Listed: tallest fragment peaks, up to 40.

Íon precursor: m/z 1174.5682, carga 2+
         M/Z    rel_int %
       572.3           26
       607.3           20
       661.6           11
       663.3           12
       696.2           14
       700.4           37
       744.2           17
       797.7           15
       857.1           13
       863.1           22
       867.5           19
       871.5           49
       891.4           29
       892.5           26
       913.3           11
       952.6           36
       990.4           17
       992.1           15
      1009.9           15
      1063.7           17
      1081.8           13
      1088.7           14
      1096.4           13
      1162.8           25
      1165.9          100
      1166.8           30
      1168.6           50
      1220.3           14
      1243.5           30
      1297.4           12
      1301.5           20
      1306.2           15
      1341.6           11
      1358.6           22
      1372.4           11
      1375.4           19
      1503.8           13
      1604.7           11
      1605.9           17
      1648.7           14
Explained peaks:
y5 572.3
y6 700.4
y11 1243.5
y12 1358.6
y14 1604.7
y15^2 871.5
y17^2 1009.9
b5 607.3
b6 744.2
b7 891.4
b8 990.4
b14 1648.7
y12-NH3 1341.6
parent-H2O^2 1165.9
Ranked matches: {"SLENYHFVDENGKDQGINIR": "90%"}
PTMs: none
Calculated monoisotopic mass: 2347.1193 Da
Intensity explained: 45%
Bond coverage: 8 of 19
Measured neutral mass: 2347.122 Da
Order taken from the database: S1-E3, N4-Y5, E10-D14, G16-R20

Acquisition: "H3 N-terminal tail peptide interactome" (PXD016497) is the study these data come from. This sample is of Xenopus laevis origin. Conditions of this sample: material: egg extract; extract: biotinylated H3.3 N-terminal tail peptide pull-down, streptavidin beads. For digestion, trypsin was used. The fragmentation method was HCD, and the measurements were made on Orbitrap Fusion. Low-resolution MS/MS; allow 0.5 m/z on fragment masses.